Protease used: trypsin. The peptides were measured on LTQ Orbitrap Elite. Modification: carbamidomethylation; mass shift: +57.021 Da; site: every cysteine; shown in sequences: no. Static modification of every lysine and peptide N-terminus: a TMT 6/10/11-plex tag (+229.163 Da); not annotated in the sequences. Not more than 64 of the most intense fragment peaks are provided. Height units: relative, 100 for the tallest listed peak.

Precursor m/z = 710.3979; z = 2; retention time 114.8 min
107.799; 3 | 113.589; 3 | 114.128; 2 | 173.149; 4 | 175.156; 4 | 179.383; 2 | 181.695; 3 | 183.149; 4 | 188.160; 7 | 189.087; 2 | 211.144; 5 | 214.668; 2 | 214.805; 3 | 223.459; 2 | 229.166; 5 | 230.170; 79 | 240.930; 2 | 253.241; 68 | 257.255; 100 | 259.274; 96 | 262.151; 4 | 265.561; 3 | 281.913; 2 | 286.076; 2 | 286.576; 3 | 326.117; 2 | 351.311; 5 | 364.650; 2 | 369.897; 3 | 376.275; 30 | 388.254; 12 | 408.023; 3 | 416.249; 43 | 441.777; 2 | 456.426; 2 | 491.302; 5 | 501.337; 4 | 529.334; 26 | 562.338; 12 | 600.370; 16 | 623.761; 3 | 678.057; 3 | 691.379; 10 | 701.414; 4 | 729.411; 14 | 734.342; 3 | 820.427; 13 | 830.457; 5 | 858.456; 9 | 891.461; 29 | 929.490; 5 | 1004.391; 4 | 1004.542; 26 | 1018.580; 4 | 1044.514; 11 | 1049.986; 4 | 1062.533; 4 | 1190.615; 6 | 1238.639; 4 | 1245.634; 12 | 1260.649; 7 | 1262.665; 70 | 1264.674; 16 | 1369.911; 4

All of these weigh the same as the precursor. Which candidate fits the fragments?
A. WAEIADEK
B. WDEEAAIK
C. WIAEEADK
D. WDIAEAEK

C, sequence WIAEEADK. b and y ions that find a matching peak: 6 for A, 4 for B, 14 for C and 4 for D.

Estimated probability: 99%
Peak assignments:
y(1)	376.275
y(2)	491.302
y(3)	562.338
y(4)	691.379
y(5)	820.427
y(6)	891.461
y(7)	1004.542
b(1)	416.249
b(2)	529.334
b(3)	600.370
b(4)	729.411
b(5)	858.456
b(6)	929.490
b(7)	1044.514
a(1)	388.254
a(2)	501.337
a(4)	701.414
a(5)	830.457
cleaved tag	230.170